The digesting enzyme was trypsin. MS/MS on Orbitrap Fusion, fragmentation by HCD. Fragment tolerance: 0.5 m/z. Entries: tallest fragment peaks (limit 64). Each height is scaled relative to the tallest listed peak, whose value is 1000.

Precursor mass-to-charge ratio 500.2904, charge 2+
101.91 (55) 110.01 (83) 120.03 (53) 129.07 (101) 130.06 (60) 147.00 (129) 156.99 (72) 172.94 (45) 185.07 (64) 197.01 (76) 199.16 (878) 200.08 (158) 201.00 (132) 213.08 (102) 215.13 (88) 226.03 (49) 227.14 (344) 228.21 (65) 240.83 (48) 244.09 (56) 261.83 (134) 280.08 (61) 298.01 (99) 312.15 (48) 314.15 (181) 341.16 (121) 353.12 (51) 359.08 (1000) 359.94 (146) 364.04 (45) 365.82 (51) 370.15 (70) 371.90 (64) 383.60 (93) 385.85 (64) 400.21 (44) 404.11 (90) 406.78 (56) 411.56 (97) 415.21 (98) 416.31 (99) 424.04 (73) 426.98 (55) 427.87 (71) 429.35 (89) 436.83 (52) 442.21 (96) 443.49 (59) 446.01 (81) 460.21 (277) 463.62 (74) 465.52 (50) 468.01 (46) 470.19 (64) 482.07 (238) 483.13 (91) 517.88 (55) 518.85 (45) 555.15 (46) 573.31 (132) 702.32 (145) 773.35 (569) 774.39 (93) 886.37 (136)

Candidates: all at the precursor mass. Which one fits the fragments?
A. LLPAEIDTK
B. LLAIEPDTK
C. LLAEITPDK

Candidate C, LLAEITPDK.

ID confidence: almost certain
Labelled peaks: 359.08 is y3; 199.16 is a2; 773.35 is y7; 227.14 is b2; 460.21 is y4; 359.94 is y3 isotope; 702.32 is y6; 886.37 is y8; 573.31 is y5; 147.00 is y1; 341.16 is y3-18; 129.07 is y1-18; 298.01 is b3; 442.21 is y4-18; 774.39 is y7 isotope; 280.08 is b3-18; 244.09 is y2-18; 555.15 is y5-18